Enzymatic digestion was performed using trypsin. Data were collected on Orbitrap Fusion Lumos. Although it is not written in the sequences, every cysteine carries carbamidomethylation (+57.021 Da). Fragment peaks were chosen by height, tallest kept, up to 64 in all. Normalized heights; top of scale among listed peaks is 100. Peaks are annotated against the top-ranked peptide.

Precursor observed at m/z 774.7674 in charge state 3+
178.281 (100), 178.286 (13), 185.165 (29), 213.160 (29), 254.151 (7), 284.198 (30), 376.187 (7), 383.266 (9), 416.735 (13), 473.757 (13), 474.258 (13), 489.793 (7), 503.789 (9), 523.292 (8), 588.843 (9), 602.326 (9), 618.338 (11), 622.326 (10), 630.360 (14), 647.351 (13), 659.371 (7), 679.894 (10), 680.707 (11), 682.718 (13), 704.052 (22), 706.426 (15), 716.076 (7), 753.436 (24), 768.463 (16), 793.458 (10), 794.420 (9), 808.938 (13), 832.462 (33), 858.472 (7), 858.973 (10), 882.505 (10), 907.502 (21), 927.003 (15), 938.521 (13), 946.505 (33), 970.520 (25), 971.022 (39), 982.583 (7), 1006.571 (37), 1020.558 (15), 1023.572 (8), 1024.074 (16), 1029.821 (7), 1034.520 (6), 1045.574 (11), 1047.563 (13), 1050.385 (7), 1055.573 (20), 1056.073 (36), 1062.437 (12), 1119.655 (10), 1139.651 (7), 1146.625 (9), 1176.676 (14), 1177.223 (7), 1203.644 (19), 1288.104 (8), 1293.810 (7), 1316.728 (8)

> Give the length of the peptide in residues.
Its length is 22 residues.

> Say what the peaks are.
y5 = 622.326, y7 +PI = 832.462, y7^2+ = 416.735, y8 +N = 946.505, y8^2+ = 473.757, y9 +V = 1045.574, y9^2+ = 523.292, y10 +T = 1146.625, y11 +G = 1203.644, y11^2+ = 602.326, y12 +L = 1316.728, y15^2+ +SNV = 808.938, y16^2+ +V = 858.472, y17^2+ +H = 927.003, y18^2+ +S = 970.520, y20^2+ +AV = 1055.573, y20^3+ = 704.052, b2 +IV = 213.160, b3 +A = 284.198, b4 +V = 383.266, b7 +SHV = 706.426, b8 +S = 793.458, b9 +N = 907.502, b10 +V = 1006.571, b10^2+ = 503.789, b11 +L = 1119.655, b12 +G = 1176.676, b12^2+ = 588.843, y7-CH4SO = 768.463, y8-CH4SO = 882.505, y11-CH4SO = 1139.651, y18-CH4SO^2+ = 938.521, y20-CH4SO^2+ = 1023.572, b13-H2O^2+ = 630.360, b14-H2O^2+ = 679.894, a2 = 185.165, precursor-CH4SO^3+ = 753.436, y8^2+ isotope = 474.258, y16^2+ isotope = 858.973, y18^2+ isotope = 971.022, y20-CH4SO^2+ isotope = 1024.074, y20^2+ isotope = 1056.073

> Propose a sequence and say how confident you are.
1. IVAVSHVSNVLGTVNPIKEM[Oxidation]AK 99%